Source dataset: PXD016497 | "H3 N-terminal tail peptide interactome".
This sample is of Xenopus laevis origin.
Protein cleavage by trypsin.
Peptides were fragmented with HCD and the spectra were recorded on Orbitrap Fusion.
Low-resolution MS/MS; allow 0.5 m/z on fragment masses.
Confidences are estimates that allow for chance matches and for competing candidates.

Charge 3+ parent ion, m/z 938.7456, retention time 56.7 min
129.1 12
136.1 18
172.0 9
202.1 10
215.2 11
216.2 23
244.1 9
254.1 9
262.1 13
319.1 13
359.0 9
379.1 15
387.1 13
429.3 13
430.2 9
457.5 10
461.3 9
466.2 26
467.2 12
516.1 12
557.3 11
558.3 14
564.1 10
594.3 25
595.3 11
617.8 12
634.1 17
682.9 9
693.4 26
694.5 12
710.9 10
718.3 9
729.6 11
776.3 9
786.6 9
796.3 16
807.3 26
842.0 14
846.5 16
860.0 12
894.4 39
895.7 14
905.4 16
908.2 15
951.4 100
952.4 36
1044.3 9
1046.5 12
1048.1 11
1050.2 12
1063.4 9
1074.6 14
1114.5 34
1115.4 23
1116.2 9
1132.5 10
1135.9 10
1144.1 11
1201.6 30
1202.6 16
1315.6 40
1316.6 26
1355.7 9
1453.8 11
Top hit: SQNGFGAQNYNGNFNSYGSNVQSGFR [high, 90%]
Modified residues: none | Formula: C120H168N38O42 | Bonds covered: 11 of 25 | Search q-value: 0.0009 | Precursor neutral mass: 2813.215 Da
Ion assignments:
Y immonium	136.1
b2	216.2
y3	379.1
b4	387.1
y4	466.2
b5-H2O	516.1
y5	594.3
y5 isotope	595.3
y6	693.4
y6 isotope	694.5
y7 or b15++	807.3
b16-H2O++	842.0
y8	894.4
y9	951.4
y9 isotope	952.4
y10	1114.5
y10 isotope	1115.4
y11	1201.6
y11 isotope	1202.6
y12	1315.6
y12 isotope	1316.6